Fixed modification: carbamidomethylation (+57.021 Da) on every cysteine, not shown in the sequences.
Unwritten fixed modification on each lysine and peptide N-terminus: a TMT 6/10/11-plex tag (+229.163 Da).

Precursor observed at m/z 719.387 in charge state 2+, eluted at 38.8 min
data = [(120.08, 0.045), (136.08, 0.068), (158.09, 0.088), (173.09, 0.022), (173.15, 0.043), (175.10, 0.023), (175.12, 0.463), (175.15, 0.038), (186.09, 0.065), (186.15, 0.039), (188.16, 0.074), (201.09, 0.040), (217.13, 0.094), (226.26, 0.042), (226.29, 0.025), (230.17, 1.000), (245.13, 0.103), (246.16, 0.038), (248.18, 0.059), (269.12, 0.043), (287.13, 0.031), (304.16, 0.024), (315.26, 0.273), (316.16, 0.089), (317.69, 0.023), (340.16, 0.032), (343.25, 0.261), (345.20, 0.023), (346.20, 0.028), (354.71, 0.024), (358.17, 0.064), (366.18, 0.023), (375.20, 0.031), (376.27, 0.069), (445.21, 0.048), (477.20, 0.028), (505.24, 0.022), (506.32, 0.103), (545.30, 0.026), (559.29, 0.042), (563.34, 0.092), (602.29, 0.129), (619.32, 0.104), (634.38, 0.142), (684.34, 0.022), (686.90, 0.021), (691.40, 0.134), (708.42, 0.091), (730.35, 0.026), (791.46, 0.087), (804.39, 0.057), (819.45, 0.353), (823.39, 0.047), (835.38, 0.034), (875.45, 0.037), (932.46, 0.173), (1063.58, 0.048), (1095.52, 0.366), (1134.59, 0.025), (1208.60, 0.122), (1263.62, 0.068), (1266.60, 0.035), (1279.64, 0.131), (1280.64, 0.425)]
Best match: IYGAGQPFAER (99%)
PTMs: only the fixed ones; Formula: C63[13C]4H101N16[15N]O18; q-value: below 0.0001; From protein: DNA polymerase subunit gamma-1 (POLG, P54098); Organism: Homo sapiens; Order not shown by the fragments: P7-F8
Peaks accounted for: 175.12 is y1, 304.16 is y2, 375.20 is y3, 619.32 is y5, 804.39 is y7, 875.45 is y8, 932.46 is y9, 1095.52 is y10, 343.25 is b1, 506.32 is b2, 563.34 is b3, 634.38 is b4, 691.40 is b5, 819.45 is b6, 1063.58 is b8, 158.09 is y1-17, 287.13 is y2-17, 358.17 is y3-17, 505.24 is y4-17, 602.29 is y5-17, 730.35 is y6-17, 315.26 is a1, 791.46 is a6, 173.09 is AE-28 internal, 186.09 is GQ internal, 201.09 is AE internal, 217.13 is PF-28 internal, 245.13 is PF internal, 316.16 is PFA internal, 445.21 is PFAE internal, 120.08 is immonium F, 136.08 is immonium Y, 230.17 is tag ion

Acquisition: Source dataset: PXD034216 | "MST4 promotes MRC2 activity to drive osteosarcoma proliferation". This one is from Homo sapiens. Experimental condition: strain: SaOS-2; material: osteosarcoma cells; tmt mix: MST4 overexpression and empty vector control, three replicates each. Digestion was done with trypsin. These are HCD spectra acquired on Orbitrap Fusion.